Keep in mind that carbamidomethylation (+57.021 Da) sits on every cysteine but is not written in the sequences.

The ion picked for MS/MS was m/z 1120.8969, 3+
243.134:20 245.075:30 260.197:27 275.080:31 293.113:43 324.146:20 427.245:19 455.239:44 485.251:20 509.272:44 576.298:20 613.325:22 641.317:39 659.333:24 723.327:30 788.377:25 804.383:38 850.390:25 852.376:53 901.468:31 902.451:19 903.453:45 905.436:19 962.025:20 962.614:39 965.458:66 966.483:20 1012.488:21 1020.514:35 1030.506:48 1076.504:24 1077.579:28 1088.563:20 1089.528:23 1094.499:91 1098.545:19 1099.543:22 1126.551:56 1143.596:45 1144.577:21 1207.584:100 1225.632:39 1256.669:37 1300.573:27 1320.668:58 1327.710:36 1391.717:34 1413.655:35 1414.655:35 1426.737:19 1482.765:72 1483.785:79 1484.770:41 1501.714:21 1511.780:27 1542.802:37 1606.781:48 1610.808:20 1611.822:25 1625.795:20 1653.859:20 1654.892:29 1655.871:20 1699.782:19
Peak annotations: 260.197 is y2; 576.298 is y5; 723.327 is y6; 852.376 is y7; 965.458 is y8; 1094.499 is y9; 1207.584 is y10; 1320.668 is y11; 1606.781 is y14; 1020.514 is b19 2+; 659.333 is y6-CH4SO; 788.377 is y7-CH4SO; 1030.506 is y9-CH4SO; 1256.669 is y11-CH4SO; 1327.710 is y12-CH4SO; 1542.802 is y14-CH4SO; 1655.871 is y15-CH4SO; 1501.714 is y27-NH3 2+; 509.272 is internal-PPGEK
Proposed peptide: IVKPPGEKPDEFESSISQALLELEM(ox)NSDLK at M+1
Chance of being right: 0.85
Close rivals: anything else 0.15
PTMs: oxidation on M25
Formula: C147H239N35O52S
Explained intensity: 38%
Backbone bonds with an ion: 9 of 29
Source protein: 40S ribosomal protein S7 (DPMN_084510, A0A9D3YB52)
Taxon: Dreissena polymorpha
Observed mass: 3359.669 Da (M+1 peak)

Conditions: Derived from Dreissena polymorpha. The peptides result from digestion with trypsin. Spectra were acquired on Q Exactive.